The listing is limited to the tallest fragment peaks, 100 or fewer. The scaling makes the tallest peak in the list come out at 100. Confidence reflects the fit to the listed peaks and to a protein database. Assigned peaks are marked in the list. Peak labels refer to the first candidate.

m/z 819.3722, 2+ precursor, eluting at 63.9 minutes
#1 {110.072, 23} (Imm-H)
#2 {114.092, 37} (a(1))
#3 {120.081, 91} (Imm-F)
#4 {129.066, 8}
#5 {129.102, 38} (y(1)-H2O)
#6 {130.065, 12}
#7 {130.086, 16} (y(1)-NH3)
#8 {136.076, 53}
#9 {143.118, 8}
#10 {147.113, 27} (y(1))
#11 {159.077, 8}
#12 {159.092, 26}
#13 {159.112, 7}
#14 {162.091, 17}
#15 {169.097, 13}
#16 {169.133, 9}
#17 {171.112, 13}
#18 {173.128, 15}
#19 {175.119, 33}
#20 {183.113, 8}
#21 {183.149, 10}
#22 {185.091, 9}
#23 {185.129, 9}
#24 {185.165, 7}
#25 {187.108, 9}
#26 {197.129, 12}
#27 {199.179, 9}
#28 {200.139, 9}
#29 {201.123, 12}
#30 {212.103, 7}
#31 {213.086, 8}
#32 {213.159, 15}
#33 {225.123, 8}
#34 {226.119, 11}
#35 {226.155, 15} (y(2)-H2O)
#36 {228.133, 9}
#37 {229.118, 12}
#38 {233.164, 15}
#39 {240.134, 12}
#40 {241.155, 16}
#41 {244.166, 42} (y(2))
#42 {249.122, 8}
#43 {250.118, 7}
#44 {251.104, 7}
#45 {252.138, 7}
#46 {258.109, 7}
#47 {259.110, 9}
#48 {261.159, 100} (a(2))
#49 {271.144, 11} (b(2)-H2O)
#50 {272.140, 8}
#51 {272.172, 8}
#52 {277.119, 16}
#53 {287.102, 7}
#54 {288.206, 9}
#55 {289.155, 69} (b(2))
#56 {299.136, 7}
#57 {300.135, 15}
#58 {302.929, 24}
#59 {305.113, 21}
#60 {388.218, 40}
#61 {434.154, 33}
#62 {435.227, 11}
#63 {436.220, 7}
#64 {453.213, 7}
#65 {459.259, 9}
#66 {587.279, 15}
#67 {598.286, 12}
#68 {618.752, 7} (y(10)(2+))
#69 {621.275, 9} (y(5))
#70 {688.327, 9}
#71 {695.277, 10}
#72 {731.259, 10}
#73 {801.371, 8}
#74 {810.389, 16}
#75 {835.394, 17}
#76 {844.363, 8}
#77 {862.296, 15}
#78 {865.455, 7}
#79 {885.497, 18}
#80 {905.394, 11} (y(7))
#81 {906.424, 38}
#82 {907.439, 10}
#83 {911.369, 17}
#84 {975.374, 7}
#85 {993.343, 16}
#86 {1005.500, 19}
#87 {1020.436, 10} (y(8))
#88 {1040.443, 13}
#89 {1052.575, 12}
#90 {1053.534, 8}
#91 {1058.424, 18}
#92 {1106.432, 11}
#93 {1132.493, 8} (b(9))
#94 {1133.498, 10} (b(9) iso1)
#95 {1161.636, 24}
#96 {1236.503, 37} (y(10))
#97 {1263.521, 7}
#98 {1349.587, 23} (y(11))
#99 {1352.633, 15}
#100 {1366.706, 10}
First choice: (ac)-VFITDDFHDMMPK
Confidence: good, 85%
Competing matches: something unlisted (speculative, 15%)
Theoretical neutral mass: 1636.7266 Da; Error: +2.0 ppm; Share of listed intensity explained: 35%; Cleavages seen: 8 of 12; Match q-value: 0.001; Protein match: Endoplasmin (HSP90B1, P14625); Residues: 416-428; Precursor neutral mass: 1636.730 Da

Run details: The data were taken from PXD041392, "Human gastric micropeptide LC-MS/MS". Species: Homo sapiens. Experimental condition: extract: 3-10 kDa ultrafiltration fraction. The digesting enzyme was trypsin. These are HCD spectra acquired on Orbitrap Fusion Lumos.